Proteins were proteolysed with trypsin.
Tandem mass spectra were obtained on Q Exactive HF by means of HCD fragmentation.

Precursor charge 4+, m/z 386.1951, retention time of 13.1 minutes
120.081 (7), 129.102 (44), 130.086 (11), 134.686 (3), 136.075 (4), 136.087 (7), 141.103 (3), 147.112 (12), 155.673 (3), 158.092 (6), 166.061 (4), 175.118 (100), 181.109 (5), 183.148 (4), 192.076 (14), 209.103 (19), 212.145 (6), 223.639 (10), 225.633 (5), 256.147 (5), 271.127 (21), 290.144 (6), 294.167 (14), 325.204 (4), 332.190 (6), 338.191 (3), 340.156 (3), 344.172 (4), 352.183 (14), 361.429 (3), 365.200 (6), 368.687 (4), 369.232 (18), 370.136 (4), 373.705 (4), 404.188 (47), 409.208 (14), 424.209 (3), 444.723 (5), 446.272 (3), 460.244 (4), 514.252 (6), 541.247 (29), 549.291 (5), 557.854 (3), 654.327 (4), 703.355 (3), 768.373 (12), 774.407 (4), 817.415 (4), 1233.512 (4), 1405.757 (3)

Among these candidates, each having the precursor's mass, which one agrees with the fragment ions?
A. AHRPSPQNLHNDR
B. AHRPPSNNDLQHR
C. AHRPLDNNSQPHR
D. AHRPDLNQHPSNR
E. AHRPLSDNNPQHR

(A)

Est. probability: 0.99
Assignments: y1-NH3+ at 158.092, y1+ at 175.118, a2+ at 181.109, b2+ at 209.103, y4++ at 271.127, y2+ at 290.144, internal HR at 294.167, b3+ at 365.200, y3+ at 404.188, b8++ at 444.723, y4+ at 541.247, b5+ at 549.291, y5+ at 654.327, y6+ at 768.373, b7+ at 774.407